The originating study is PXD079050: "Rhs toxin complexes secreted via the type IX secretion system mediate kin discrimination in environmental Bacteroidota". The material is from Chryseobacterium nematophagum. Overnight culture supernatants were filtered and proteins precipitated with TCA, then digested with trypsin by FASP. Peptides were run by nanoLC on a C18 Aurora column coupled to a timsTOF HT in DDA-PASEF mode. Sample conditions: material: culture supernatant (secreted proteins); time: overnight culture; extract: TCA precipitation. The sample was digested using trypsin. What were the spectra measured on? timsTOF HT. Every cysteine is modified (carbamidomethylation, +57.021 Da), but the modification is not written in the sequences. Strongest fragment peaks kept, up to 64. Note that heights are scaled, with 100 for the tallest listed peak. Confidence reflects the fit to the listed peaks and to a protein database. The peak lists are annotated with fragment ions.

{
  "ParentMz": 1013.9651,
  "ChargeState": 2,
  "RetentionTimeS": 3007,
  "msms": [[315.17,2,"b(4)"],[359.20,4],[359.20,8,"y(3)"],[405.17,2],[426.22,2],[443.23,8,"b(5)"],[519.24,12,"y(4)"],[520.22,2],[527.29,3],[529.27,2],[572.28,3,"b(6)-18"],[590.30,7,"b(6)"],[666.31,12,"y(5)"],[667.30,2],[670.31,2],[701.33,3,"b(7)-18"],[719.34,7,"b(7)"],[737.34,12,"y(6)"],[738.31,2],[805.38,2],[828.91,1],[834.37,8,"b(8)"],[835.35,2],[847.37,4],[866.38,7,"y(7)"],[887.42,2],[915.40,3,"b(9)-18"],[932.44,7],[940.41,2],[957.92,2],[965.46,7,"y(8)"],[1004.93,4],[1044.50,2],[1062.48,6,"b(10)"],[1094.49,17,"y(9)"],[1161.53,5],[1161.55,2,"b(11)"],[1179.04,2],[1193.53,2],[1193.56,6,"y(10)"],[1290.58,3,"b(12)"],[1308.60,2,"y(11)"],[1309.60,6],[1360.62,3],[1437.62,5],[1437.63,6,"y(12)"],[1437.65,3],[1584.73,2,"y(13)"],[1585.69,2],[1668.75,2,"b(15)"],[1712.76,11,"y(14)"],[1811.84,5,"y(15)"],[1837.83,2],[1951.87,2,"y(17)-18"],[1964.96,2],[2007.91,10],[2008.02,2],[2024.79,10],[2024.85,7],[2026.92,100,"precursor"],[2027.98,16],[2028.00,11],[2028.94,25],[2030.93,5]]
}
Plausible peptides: {"GASVQFEDVEVEAFCPSR": "99%"}
Calculated mass: 2025.9102 Da
Error: +2.7 ppm
Share of listed intensity explained: 61%
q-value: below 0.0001
Protein's organism: Chryseobacterium nematophagum
Measured neutral mass: 2025.916 Da
Order not fixed by the main ion series: G1-S3, P16-R18